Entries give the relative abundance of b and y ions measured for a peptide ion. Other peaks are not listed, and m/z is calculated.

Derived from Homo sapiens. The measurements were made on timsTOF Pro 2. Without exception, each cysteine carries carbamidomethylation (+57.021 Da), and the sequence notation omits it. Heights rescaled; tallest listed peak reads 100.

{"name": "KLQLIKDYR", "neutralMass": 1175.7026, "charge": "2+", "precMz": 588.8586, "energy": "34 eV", "peaks": [[242.186, 23, "b2"], [338.182, 47, "y2"], [370.245, 100, "b3"], [483.329, 93, "b4"], [581.304, 43, "y4"], [694.388, 36, "y5"], [807.472, 26, "y6"], [839.535, 66, "b7"], [935.531, 32, "y7"], [1048.615, 26, "y8"]]}

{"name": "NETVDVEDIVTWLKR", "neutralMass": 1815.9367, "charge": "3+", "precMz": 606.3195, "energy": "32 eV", "peaks": [[303.214, 37, "y2"], [345.140, 54, "b3"], [416.298, 74, "y3"], [515.806, 40, "y8^2"], [580.327, 31, "y9^2"], [602.377, 15, "y4"], [629.861, 74, "y10^2"], [687.375, 51, "y11^2"], [703.425, 19, "y5"], [736.909, 37, "y12^2"], [787.433, 87, "y13^2"], [802.493, 76, "y6"], [915.577, 16, "y7"], [1030.604, 15, "y8"], [1159.647, 32, "y9"], [1373.742, 100, "y11"]]}

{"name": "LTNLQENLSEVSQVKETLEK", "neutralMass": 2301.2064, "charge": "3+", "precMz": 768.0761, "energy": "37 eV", "peaks": [[329.182, 85, "b3"], [389.239, 49, "y3"], [442.266, 24, "b4"], [490.287, 76, "y4"], [531.295, 48, "y9^2"], [570.325, 30, "b5"], [580.830, 49, "y10^2"], [619.330, 36, "y5"], [645.351, 38, "y11^2"], [688.867, 100, "y12^2"], [699.367, 12, "b6"], [745.409, 12, "y13^2"], [747.425, 26, "y6"], [802.430, 55, "y14^2"], [813.410, 48, "b7"], [846.493, 23, "y7"], [866.952, 64, "y15^2"], [930.981, 28, "y16^2"], [987.523, 52, "y17^2"], [1044.545, 12, "y18^2"], [1061.584, 27, "y9"], [1095.068, 39, "y19^2"], [1160.652, 23, "y10"], [1289.695, 34, "y11"], [1376.727, 44, "y12"], [1489.811, 12, "y13"]]}

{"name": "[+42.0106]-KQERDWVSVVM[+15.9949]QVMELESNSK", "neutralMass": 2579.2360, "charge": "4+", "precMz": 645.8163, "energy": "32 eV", "peaks": [[339.177, 11, "y6^2"], [435.220, 64, "y4"], [469.218, 70, "y8^2"], [536.265, 67, "b8^2"], [564.262, 100, "y5"], [582.782, 43, "y10^2"], [677.346, 41, "y6"], [952.456, 23, "b15^2"], [1071.522, 27, "b8"], [1205.573, 10, "y20^2"]]}

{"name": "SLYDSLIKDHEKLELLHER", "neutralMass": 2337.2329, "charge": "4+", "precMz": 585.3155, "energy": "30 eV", "peaks": [[304.162, 65, "y2"], [441.220, 64, "y3"], [479.214, 66, "b4"], [519.309, 51, "y8^2"], [554.305, 100, "y4"], [667.389, 31, "y5"], [773.920, 88, "y12^2"], [796.431, 19, "y6"], [830.462, 88, "y13^2"], [909.515, 36, "y7"], [930.521, 96, "y15^2"], [988.034, 74, "y16^2"], [1166.653, 12, "y9"], [1303.712, 94, "y10"], [1418.739, 32, "y11"], [1546.834, 12, "y12"]]}

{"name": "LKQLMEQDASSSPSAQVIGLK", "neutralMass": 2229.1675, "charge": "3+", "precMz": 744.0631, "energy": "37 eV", "peaks": [[317.218, 12, "y3"], [430.302, 23, "y4"], [456.779, 62, "y9^2"], [483.329, 64, "b4"], [493.752, 100, "b8^2"], [500.295, 67, "y10^2"], [529.271, 49, "b9^2"], [529.371, 39, "y5"], [572.787, 50, "b10^2"], [657.429, 50, "y6"], [680.359, 41, "y14^2"], [728.466, 23, "y7"], [743.412, 29, "b6"], [744.389, 62, "y15^2"], [787.380, 48, "b15^2"], [815.499, 38, "y8"], [912.551, 20, "y9"], [986.498, 22, "b8"], [999.583, 64, "y10"], [1086.615, 61, "y11"], [1144.567, 10, "b10"], [1318.631, 57, "b12"]]}

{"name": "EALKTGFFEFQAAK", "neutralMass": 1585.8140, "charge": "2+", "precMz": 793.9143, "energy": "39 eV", "peaks": [[289.187, 46, "y3"], [314.171, 9, "b3"], [417.246, 18, "y4"], [442.266, 100, "b4"], [543.314, 7, "b5"], [564.314, 43, "y5"], [600.335, 15, "b6"], [693.357, 40, "y6"], [840.425, 41, "y7"], [987.493, 16, "y8"], [1044.515, 8, "y9"], [1145.563, 21, "y10"], [1170.583, 29, "b10"], [1273.658, 7, "y11"], [1440.716, 14, "b13"]]}

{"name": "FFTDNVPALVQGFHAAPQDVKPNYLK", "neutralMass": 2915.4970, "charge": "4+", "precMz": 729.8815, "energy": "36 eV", "peaks": [[260.197, 46, "y2"], [295.144, 69, "b2"], [431.263, 24, "y7^2"], [511.219, 58, "b4"], [537.303, 9, "y4"], [601.332, 86, "y10^2"], [625.262, 53, "b5"], [634.356, 100, "y5"], [740.899, 10, "y13^2"], [762.451, 43, "y6"], [842.944, 50, "y15^2"], [861.519, 22, "y7"], [956.507, 73, "y17^2"], [976.546, 38, "y8"], [1013.049, 70, "y18^2"], [1048.568, 55, "y19^2"], [1097.094, 19, "y20^2"], [1201.658, 9, "y10"], [1203.650, 21, "y22^2"], [1272.695, 31, "y11"], [1343.732, 22, "y12"]]}

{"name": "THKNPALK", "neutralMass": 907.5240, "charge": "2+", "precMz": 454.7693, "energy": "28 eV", "peaks": [[239.114, 97, "b2"], [260.197, 17, "y2"], [367.209, 45, "b3"], [428.287, 22, "y4"], [481.252, 40, "b4"], [542.330, 22, "y5"], [649.342, 17, "b6"], [670.425, 100, "y6"], [762.426, 63, "b7"]]}

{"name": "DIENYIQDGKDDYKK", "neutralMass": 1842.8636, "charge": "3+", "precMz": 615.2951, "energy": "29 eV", "peaks": [[277.153, 18, "y4^2"], [358.161, 65, "b3"], [438.271, 99, "y3"], [484.738, 77, "y8^2"], [548.767, 35, "y9^2"], [553.298, 43, "y4"], [605.309, 86, "y10^2"], [635.267, 96, "b5"], [668.325, 34, "y5"], [686.841, 14, "y11^2"], [743.862, 100, "y12^2"], [796.420, 13, "y6"], [808.384, 68, "y13^2"], [853.441, 30, "y7"], [968.468, 57, "y8"], [1096.527, 61, "y9"], [1209.611, 66, "y10"], [1372.674, 27, "y11"]]}

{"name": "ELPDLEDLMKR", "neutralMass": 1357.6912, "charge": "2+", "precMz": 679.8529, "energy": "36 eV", "peaks": [[434.254, 5, "y3"], [455.214, 23, "b4"], [547.338, 100, "y4"], [662.365, 36, "y5"], [697.340, 5, "b6"], [791.408, 28, "y6"], [904.492, 44, "y7"], [1019.519, 25, "y8"], [1116.572, 47, "y9"]]}

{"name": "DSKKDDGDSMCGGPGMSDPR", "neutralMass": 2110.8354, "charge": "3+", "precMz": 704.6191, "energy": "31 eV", "peaks": [[272.172, 100, "y2"], [408.687, 60, "y8^2"], [517.213, 78, "y10^2"], [605.271, 91, "y5"], [873.388, 17, "y9"], [1079.431, 68, "b10"], [1538.567, 54, "y15"]]}

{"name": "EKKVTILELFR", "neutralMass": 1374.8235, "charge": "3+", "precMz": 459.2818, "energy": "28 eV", "peaks": [[322.187, 12, "y2"], [339.203, 25, "y5^2"], [350.224, 30, "b6^2"], [435.271, 66, "y3"], [446.269, 79, "y7^2"], [564.314, 100, "y4"], [586.356, 48, "b5"], [677.398, 26, "y5"], [699.440, 30, "b6"], [790.482, 49, "y6"]]}